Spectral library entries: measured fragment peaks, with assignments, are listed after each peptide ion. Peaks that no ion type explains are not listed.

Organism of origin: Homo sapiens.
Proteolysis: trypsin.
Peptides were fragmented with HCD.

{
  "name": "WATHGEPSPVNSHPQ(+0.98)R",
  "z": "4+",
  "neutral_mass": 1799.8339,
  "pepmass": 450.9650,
  "productMz": [157.097, 159.091, 169.133, 175.118, 185.092, 197.128, 227.101, 239.113, 304.162, 312.494, 370.179, 401.216, 468.239, 538.272, 538.925, 560.280, 625.304, 682.297, 739.343, 838.414, 935.468],
  "I": [15, 60, 12, 31, 15, 28, 9, 10, 87, 10, 13, 72, 100, 14, 37, 30, 23, 13, 75, 15, 15],
  "ann": ["int. PS-CO", "Imm-W", "int. PV-CO", "y(1)", "int. PS", "int. PV", "int. EP", "int. TH", "y(2)", "y(8)³⁺", "y(6)²⁺", "y(3)", "y(8)²⁺", "y(4)", "y(15)³⁺", "y(10)²⁺", "y(5)", "b(6)", "y(6)", "y(7)", "y(8)"]
}
Conf.: 99%

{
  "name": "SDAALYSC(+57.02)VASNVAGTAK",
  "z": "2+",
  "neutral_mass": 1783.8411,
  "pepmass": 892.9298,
  "productMz": [129.102, 136.076, 147.113, 203.067, 218.151, 256.166, 274.104, 317.147, 327.130, 345.141, 376.220, 430.232, 440.216, 447.257, 458.229, 546.330, 603.275, 621.285, 660.369, 747.401, 818.439, 917.510, 1077.535, 1164.569, 1309.634, 1327.635, 1440.714],
  "I": [20, 21, 17, 17, 10, 13, 86, 14, 17, 95, 24, 18, 15, 33, 39, 11, 10, 11, 15, 38, 63, 33, 38, 100, 9, 83, 18],
  "ann": ["y(1)-H2O", "Imm-Y", "y(1)", "b(2)", "y(2)", "int. AAL", "b(3)", "a(4)", "b(4)-H2O", "b(4)", "y(4)", "y(5)-NH3", "b(5)-H2O", "y(5)", "b(5)", "y(6)", "b(6)-H2O", "b(6)", "y(7)", "y(8)", "y(9)", "y(10)", "y(11)", "y(12)", "y(13)-H2O", "y(13)", "y(14)"]
}
Conf.: 99%

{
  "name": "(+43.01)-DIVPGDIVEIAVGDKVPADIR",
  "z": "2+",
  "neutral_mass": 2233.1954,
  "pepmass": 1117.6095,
  "productMz": [175.119, 243.135, 270.108, 272.124, 288.203, 371.192, 383.192, 482.262, 571.321, 611.303, 798.481, 932.513, 970.536, 1038.595, 1069.604, 1109.092, 1109.585, 1140.633, 1253.730, 1382.766, 1481.832, 1594.905, 1864.023],
  "I": [11, 6, 14, 84, 68, 27, 23, 20, 42, 32, 23, 100, 36, 6, 18, 11, 27, 34, 20, 20, 16, 10, 89],
  "ann": ["y(1)", "int. EI", "int. PGD", "b(2)", "y(2)", "b(3)", "int. PGDI", "int. PGDIV", "y(5)", "int. PGDIVE", "y(7)", "y(18)²⁺", "y(9)", "y(20)²⁺", "y(10)", "prec-NH3²⁺", "prec-NH3²⁺ 13C", "y(11)", "y(12)", "y(13)", "y(14)", "y(15)", "y(18)"]
}
Conf.: 99%

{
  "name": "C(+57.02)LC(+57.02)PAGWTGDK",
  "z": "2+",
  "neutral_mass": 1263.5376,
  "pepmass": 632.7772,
  "productMz": [101.072, 129.066, 129.102, 130.087, 133.043, 147.113, 159.091, 226.119, 246.127, 262.140, 274.122, 319.162, 329.127, 386.151, 406.158, 412.201, 416.205, 420.209, 434.153, 487.212, 496.219, 513.248, 606.289, 623.769, 663.311, 734.346, 813.387, 831.400, 845.344, 973.421, 974.404, 991.431],
  "I": [5, 2, 13, 8, 36, 14, 3, 4, 100, 3, 42, 7, 3, 2, 3, 3, 4, 19, 31, 4, 7, 2, 5, 3, 16, 11, 5, 69, 2, 4, 6, 30],
  "ann": ["int. AG-CO", "int. AG", "y(1)-H2O", "y(1)-NH3", "a(1)", "y(1)", "Imm-W", "int. PAG", "a(2)", "y(2)", "b(2)", "y(3)", "int. C(+57.02)PA", "int. C(+57.02)PAG", "a(3)", "int. PAGW", "y(8)²⁺", "y(4)", "b(3)", "y(9)-H2O²⁺", "y(9)²⁺", "int. PAGWT", "y(5)", "prec-H2O²⁺", "y(6)", "y(7)", "y(8)-H2O", "y(8)", "b(7)", "y(9)-H2O", "y(9)-NH3", "y(9)"]
}
Conf.: 99%